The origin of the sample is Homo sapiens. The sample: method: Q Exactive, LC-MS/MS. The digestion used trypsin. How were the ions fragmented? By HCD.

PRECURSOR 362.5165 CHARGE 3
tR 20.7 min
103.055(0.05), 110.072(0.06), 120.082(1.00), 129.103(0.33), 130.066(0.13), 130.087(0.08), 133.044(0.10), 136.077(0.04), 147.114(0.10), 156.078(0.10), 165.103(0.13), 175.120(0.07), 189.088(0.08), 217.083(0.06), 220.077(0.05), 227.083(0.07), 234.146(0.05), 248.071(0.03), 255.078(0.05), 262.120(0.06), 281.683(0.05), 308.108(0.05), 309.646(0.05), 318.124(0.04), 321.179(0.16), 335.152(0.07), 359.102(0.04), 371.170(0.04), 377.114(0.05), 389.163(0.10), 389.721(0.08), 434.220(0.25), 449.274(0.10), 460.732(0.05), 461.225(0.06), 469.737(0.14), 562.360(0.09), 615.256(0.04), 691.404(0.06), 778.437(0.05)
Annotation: 147.114 (y1), 234.146 (y2), 321.179 (y3), 449.274 (y4), 562.360 (y5), 281.683 (y5^2), 691.404 (y6), 778.437 (y7), 389.721 (y7^2), 469.737 (y8^2), 308.108 (b2), 129.103 (y1-H2O), 130.087 (y1-NH3), 460.732 (y8-H2O^2), 461.225 (y8-NH3^2), 189.088 (internal SE-CO), 217.083 (internal SE), 220.077 (internal C[Carbamidomethyl]S-CO), 248.071 (internal C[Carbamidomethyl]S), 359.102 (internal C[Carbamidomethyl]SE-H2O), 377.114 (internal C[Carbamidomethyl]SE), 120.082 (immonium F), 133.044 (immonium C(cam))
Interpretation: FC[Carbamidomethyl]SEIKSSK
Confidence in the match: secure, 99%
Modifications: carbamidomethylation on C2; Backbone bonds with an ion: 8 of 8; Protein match: Selenide, water dikinase 2 (SEPHS2, Q99611); Residues: 386-394; Order taken from the database: none